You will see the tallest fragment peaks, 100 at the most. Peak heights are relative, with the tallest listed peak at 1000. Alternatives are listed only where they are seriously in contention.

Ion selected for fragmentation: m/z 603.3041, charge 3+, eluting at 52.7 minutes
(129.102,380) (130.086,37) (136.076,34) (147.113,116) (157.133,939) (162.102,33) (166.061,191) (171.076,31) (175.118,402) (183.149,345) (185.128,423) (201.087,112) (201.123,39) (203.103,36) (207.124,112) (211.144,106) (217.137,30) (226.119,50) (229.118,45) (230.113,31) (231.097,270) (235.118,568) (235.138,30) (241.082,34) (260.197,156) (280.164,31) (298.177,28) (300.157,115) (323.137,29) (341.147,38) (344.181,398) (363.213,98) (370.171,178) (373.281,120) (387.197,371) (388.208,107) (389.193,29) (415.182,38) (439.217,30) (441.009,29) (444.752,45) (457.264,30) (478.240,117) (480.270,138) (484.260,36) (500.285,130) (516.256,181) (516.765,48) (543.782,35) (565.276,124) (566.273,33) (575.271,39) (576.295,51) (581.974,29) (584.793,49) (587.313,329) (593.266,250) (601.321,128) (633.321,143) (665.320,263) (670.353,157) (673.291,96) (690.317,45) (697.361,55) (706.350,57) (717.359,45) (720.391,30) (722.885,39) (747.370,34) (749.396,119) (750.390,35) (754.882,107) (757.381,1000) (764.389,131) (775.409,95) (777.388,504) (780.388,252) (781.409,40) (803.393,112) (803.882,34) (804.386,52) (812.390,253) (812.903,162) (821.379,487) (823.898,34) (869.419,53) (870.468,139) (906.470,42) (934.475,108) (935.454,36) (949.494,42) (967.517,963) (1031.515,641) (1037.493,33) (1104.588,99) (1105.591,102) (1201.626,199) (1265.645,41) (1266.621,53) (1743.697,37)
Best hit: ALDDKPHPISM[Oxidation]SLPDR
Certainty: 0.99
Other candidates: none in contention
Calculated mass: 1806.8934 Da; Precursor error: -1.6 ppm; Share of listed intensity explained: 60%; Cleavages seen: 12 of 15; Source protein: DUOX (MEDL_49122, A0A8S3TSJ0); Protein positions: 196-211; Neutral mass: 1806.890 Da; Residues the ladder does not order: A1-L2, S10-M11, P14-D15
Labelled peaks:
- y1+, 175.118
- y3+, 387.197
- y4+, 500.285
- y5+, 587.313
- y7+, 821.379
- y8+, 934.475
- y9+, 1031.515
- y9++, 516.256
- y10++, 584.793
- y11+, 1265.645
- y11++, 633.321
- y12++, 697.361
- y13++, 754.882
- y14++, 812.390
- b2+, 185.128
- b3+, 300.157
- b4+, 415.182
- b7+, 777.388
- b7++, 389.193
- y3-NH3+, 370.171
- y6-CH4SO+, 670.353
- y7-CH4SO+, 757.381
- y8-CH4SO+, 870.468
- y9-CH4SO+, 967.517
- y9-CH4SO++, 484.260
- y11-CH4SO+, 1201.626
- y11-CH4SO++, 601.321
- y14-CH4SO++, 780.388
- y14-H2O++, 803.393
- y14-NH3++, 803.882
- a2+, 157.133
- a7+, 749.396
- precursor-CH4SO+++, 581.974
- internal PIS-H2O, 280.164
- internal PIS, 298.177
- internal KPH, 363.213
- internal DKPH, 478.240
- y14-NH3++ iso1, 804.386

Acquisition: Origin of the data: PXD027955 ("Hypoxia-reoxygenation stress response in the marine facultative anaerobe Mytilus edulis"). The sample was taken from Mytilus edulis. Recorded for this sample: material: digestive gland mitochondria; extract: phosphoprotein enrichment; treatment: normoxic control. Digest: trypsin. Note that the instrument was Q Exactive.